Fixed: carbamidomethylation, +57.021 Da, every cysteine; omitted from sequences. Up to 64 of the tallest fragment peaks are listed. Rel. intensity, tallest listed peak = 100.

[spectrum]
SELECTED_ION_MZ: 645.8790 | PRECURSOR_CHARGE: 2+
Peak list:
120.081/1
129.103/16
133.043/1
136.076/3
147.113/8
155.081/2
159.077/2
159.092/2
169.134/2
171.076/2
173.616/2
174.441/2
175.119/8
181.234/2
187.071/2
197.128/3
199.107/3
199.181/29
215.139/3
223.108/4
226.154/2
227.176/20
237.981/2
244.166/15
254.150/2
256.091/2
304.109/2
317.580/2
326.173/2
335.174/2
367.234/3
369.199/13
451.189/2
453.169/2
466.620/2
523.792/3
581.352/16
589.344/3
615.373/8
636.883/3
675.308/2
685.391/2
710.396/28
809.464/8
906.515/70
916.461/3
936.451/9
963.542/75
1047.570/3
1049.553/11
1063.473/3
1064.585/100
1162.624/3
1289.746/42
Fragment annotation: 175.119 y_1 +R | 369.199 y_3 +GH | 581.352 y_5 +VL | 906.515 y_8 +PVE | 963.542 y_9 +G | 1064.585 y_10 +T | 589.344 y_11++ +L | 227.176 b_2 +LL | 710.396 b_7 | 809.464 b_8 +V | 1047.570 y_10-NH3 | 523.792 y_10-H2O++ | 367.234 b_4-H2O | 199.181 a_2 | 636.883 precursor-H2O++ | 155.081 internal GP | 159.077 internal TG | 169.134 internal PV-CO | 197.128 internal PV | 215.139 internal LT | 254.150 internal GPV | 326.173 internal PVE
Best match: LLTGPVEVLGHR
Probability correct: 99%
Other candidates: none close
Mods: none
Elemental formula: C58H99N17O16
Theoretical neutral mass: 1289.7456 Da
Precursor error: -1.6 ppm
Cleavages seen: 8 of 11
Measured neutral mass: 1289.743 Da
Residues whose order the peaks leave open: P5-E7, G10-H11

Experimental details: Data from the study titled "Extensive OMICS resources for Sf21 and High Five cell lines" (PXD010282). Species listed for the study: Spodoptera frugiperda and Trichoplusia ni. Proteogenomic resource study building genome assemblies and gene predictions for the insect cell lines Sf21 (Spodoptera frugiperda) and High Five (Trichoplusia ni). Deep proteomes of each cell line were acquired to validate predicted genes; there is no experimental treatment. Recorded for this sample: strain: High Five; material: cells; extract: tryptic peptides, high pH reversed-phase prefractionated; method: MaxQuant Andromeda peak list, HCD FTMS. The sample was digested using trypsin. The software merged each recognised isotope cluster into one peak at charge 1.